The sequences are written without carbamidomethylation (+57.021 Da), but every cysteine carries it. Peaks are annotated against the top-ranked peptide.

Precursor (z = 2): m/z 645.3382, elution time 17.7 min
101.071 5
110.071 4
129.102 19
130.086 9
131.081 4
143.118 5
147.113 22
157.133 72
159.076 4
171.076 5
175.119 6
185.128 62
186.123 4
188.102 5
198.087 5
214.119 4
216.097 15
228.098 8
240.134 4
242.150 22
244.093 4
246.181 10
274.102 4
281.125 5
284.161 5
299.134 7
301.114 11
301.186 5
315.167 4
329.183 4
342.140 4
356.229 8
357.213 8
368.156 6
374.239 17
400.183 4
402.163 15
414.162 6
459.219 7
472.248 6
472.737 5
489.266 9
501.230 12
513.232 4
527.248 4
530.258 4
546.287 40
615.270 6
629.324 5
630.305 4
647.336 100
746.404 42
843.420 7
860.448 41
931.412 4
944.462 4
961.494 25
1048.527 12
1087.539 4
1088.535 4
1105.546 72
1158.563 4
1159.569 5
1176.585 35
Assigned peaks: [(101.07, "Q immonium"), (129.10, "y1-H2O+"), (130.09, "y1-NH3+"), (131.08, "int. TG-CO"), (147.11, "y1+"), (157.13, "a2+"), (159.08, "int. TG"), (185.13, "b2+"), (186.12, "int. NV-CO"), (188.10, "int. TN-CO"), (198.09, "int. TN-H2O"), (214.12, "int. NV"), (216.10, "int. TN"), (242.15, "b3+"), (244.09, "int. DQ"), (246.18, "y2+"), (274.10, "int. TGD"), (301.11, "int. GDQ"), (301.19, "a4+"), (315.17, "y6-H2O++"), (329.18, "b4+"), (356.23, "y3-H2O+"), (357.21, "y3-NH3+"), (374.24, "y3+"), (400.18, "int. GDQV"), (402.16, "int. TGDQ"), (472.74, "y9-NH3++"), (489.27, "y4+"), (527.25, "b6-NH3+"), (546.29, "y5+"), (629.32, "y6-H2O+"), (630.31, "y6-NH3+"), (647.34, "y6+"), (746.40, "y7+"), (843.42, "y8-NH3+"), (860.45, "y8+"), (944.46, "y9-NH3+"), (961.49, "y9+"), (1048.53, "y10+"), (1087.54, "y11-H2O+"), (1088.54, "y11-H2O+ isotope"), (1105.55, "y11+"), (1158.56, "y12-H2O+"), (1159.57, "y12-H2O+ isotope"), (1176.59, "y12+")]
Peptide matches: {"IAGSTNVTGDQVK": "99%"}
PTMs: none; Formula: C53H92N16O21; Monoisotopic mass: 1288.6623 Da; Bond coverage: 12 of 12; Source protein: Fructose-1,6-bisphosphatase 1 (FBP1, P09467); Organism: Homo sapiens; Stretches of unproven order: none

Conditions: The sample analysed here came from Homo sapiens. Sample details: clinical group: histologically normal; time: adult; material: liver; extract: SDS-PAGE gel protein fractionation; method: gel fractionation, LTQ Orbitrap Velos; fraction: 02. Peptides were fragmented with HCD.